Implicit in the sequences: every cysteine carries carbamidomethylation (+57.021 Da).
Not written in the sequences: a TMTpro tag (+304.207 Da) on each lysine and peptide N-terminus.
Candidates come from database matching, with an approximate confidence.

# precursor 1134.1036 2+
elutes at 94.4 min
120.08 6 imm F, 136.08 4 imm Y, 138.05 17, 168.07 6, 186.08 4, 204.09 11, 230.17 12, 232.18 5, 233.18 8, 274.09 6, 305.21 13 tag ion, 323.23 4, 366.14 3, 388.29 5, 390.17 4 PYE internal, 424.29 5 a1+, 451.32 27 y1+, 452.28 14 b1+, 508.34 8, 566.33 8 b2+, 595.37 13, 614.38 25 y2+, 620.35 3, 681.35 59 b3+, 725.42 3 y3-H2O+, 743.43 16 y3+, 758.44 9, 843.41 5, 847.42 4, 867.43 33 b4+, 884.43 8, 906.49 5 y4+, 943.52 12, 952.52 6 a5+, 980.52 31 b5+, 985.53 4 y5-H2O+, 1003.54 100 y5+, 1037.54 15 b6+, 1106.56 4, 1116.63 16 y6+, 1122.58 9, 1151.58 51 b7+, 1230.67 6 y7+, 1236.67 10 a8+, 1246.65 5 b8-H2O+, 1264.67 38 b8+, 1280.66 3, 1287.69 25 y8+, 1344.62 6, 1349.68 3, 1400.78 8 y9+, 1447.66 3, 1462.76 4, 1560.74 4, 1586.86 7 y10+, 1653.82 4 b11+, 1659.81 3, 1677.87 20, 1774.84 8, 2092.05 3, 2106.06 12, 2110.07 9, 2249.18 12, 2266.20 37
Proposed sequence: FNDWLGNLPYEYK (firm, 99%)
PTMs: only the fixed ones; Calculated mass: 2266.1920 Da; Bond coverage: 12 of 12; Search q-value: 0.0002; Species: Rattus norvegicus; Residues the ladder does not order: none

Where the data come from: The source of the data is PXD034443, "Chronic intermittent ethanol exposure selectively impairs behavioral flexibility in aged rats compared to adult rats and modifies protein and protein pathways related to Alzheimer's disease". Organism(s): Rattus norvegicus. Sample conditions: material: hippocampus; time: aged (70 weeks old at start); tmt mix: ethanol gavage and water gavage rats; fraction: 12. The protease used was trypsin. The mass spectrometer was Q Exactive HF.